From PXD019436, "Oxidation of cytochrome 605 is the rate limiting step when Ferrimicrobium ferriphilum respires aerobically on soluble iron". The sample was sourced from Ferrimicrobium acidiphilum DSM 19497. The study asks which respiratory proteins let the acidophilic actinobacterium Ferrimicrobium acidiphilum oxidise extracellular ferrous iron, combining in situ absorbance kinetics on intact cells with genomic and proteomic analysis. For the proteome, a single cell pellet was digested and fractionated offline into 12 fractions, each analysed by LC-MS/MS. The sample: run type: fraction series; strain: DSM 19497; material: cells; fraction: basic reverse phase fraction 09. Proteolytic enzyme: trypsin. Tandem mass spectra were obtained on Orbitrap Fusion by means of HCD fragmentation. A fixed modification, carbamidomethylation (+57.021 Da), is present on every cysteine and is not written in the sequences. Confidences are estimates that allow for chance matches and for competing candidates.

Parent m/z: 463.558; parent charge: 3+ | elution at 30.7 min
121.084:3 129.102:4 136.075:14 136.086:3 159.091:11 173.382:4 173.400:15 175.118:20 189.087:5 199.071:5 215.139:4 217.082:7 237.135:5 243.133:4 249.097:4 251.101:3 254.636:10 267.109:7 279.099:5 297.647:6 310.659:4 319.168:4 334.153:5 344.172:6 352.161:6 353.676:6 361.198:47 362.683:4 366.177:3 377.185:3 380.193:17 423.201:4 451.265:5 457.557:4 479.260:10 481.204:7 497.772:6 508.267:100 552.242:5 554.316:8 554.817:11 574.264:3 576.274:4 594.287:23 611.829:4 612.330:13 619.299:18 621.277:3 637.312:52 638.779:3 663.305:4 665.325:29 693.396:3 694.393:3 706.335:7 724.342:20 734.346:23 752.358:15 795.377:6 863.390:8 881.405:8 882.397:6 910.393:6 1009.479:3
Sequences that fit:
- LEHVDASEFWR (0.99)
Share of listed intensity explained: 77%
Bonds covered: 9 of 10
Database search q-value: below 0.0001
From protein: Acetyl-coenzyme A synthetase (acsA3, A0A0D8FSF9)
Measured neutral mass: 1387.652 Da
Cleavage: one end was not made by the enzyme
Stretches of unproven order: L1-E2
Peak annotations: Imm-W at 159.091, y1 at 175.118, internal SE-CO at 189.087, internal SE-H2O at 199.071, a2 at 215.139, internal SE at 217.082, internal HV at 237.135, b2 at 243.133, internal EH-H2O at 249.097, y3^2 at 254.636, internal EH at 267.109, b5^2 at 297.647, internal FW at 334.153, y2-NH3 at 344.172, internal HVD at 352.161, y2 at 361.198, internal EHV at 366.177, b3 at 380.193, internal HVDA at 423.201, a4 at 451.265, parent-H2O^3 at 457.557, b4 at 479.260, internal EHVD at 481.204, y3 at 508.267, b5-H2O at 576.274, b5 at 594.287, y4-H2O at 619.299, y4 at 637.312, b6 at 665.325, y5-H2O at 706.335, y5 at 724.342, b7-H2O at 734.346, b7 at 752.358, y6 at 795.377, b8-H2O at 863.390, b8 at 881.405, y8 at 1009.479